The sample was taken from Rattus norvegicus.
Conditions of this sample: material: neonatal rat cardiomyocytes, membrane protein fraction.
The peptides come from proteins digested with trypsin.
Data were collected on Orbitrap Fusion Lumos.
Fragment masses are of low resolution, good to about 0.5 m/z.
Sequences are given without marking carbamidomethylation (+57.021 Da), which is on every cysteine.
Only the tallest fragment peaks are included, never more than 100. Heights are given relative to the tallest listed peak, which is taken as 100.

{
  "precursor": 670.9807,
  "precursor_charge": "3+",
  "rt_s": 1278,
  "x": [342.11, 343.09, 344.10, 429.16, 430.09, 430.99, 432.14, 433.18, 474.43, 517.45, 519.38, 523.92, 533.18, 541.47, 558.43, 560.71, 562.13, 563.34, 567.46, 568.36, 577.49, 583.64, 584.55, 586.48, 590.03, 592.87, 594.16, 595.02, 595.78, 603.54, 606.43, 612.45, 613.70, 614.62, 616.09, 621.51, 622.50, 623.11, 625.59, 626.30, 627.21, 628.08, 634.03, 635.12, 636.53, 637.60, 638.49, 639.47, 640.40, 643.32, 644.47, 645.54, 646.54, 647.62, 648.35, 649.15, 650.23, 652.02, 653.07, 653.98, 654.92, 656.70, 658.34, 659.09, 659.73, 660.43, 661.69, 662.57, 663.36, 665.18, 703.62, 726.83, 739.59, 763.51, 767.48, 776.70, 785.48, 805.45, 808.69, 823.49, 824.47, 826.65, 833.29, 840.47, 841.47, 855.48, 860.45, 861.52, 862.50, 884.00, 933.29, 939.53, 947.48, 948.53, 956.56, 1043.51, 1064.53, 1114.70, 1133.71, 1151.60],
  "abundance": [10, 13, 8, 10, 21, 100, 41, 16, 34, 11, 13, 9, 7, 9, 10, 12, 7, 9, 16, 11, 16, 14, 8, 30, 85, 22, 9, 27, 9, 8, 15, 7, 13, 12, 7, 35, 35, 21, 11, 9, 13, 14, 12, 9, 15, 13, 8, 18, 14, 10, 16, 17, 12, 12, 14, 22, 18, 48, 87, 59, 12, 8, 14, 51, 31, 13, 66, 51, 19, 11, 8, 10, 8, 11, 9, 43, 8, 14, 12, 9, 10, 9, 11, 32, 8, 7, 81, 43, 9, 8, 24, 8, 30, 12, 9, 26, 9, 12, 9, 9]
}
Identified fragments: 430.99 [y7^2]; 590.03 [y15^3]; 860.45 [y7]; 776.70 [y13^2]; 861.52 [y7 M+1]; 474.43 [y8^2]; 840.47 [y14^2]; 947.48 [y8]; 595.02 [y10^2]; 648.35 [y5]; 519.38 [y4]; 948.53 [y8 M+1]; 665.18 [precursor-18^3]; 763.51 [y6]; 1064.53 [b9]; 823.49 [b7]; 1151.60 [b10]; 884.00 [y15^2]; 616.09 [b11-18^2]
Call: EDSKTFDQLSPDESKER
Conf.: 99%
Elemental formula: C83H131N23O35 | Precursor error: +1.2 ppm | Bonds covered: 9 of 16 | Stretches of unproven order: E1-D2, T5-D7, Q8-L9, S14-R17